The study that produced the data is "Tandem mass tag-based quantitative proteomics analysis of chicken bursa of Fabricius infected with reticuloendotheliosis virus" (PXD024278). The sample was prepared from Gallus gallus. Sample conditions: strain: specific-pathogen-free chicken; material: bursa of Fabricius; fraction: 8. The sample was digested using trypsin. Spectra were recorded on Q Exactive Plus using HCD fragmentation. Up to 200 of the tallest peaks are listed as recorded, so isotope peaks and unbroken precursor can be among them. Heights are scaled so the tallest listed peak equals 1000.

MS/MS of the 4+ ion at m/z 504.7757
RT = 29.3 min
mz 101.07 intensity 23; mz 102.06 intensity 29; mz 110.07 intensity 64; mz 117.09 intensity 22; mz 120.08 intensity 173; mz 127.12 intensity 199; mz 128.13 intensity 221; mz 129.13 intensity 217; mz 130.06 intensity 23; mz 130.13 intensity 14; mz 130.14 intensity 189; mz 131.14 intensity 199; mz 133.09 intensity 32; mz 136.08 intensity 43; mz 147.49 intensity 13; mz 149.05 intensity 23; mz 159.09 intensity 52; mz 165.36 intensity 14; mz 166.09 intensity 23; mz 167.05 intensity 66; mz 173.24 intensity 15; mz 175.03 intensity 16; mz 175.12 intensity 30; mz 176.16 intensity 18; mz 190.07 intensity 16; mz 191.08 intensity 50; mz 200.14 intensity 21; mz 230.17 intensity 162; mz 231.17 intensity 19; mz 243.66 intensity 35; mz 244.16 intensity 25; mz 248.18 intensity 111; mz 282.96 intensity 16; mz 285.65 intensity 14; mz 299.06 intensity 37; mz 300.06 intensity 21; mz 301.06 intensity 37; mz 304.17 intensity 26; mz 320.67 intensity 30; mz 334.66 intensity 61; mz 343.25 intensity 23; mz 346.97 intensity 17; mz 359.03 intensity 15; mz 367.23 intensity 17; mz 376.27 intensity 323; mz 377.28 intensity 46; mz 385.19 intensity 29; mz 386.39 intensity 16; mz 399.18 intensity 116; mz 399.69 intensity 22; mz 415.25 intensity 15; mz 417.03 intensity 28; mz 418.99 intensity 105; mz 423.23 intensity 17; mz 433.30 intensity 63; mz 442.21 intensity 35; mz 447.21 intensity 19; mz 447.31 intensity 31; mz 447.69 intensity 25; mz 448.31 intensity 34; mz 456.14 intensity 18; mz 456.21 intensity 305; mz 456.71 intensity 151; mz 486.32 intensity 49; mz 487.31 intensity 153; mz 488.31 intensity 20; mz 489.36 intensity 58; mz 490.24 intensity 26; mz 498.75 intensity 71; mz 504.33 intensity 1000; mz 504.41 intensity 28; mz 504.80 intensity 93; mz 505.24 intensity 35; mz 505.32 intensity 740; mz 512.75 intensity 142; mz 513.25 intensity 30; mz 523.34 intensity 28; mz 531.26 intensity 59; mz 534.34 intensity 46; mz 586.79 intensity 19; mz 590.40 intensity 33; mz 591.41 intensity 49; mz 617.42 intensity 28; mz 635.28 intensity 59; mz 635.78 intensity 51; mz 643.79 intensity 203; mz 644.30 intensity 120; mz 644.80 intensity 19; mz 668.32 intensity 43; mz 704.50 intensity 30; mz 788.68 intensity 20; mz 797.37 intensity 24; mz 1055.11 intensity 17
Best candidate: [+229.1629]-DADHENLFDLIQK[+229.1629]
Estimated probability: 0.99
Modifications: a TMT 6/10/11-plex tag on the N-terminus and a TMT 6/10/11-plex tag on K13
Formula: C84[13C]8H144N20[15N]2O28
Theoretical neutral mass: 2015.0730 Da
Bonds covered: 8 of 12
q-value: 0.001
Protein match: dual-specificity kinase (CLK1, A0A8V1A7H8)
Species: Gallus gallus
Measured neutral mass: 2015.074 Da
Residues the ladder does not order: D1-D3, F8-D9, I11-Q12
Ions assigned: 101.07 imm Q, 102.06 imm E, 110.07 imm H, 120.08 imm F, 127.12 reporter ion, 128.13 reporter ion, 129.13 reporter ion, 130.13 reporter ion, 130.14 reporter ion, 131.14 reporter ion, 230.17 intact tag, 231.17 intact tag 13C, 244.16 y2-NH3(2+), 334.66 b4(2+), 376.27 y1, 377.28 y1 13C, 399.18 b5(2+), 399.69 b5(2+) 13C, 447.21 b6-H2O(2+), 447.69 b6-NH3(2+), 456.21 b6(2+), 456.71 b6(2+) 13C, 486.32 y2-H2O, 487.31 y2-NH3, 488.31 y2-NH3 13C, 512.75 b7(2+), 513.25 b7(2+) 13C, 531.26 b3, 617.42 y3, 635.28 b9-NH3(2+), 635.78 b9-NH3(2+) 13C, 643.79 b9(2+), 644.30 b9(2+) 13C, 644.80 b9(2+) 13C2, 668.32 b4, 797.37 b5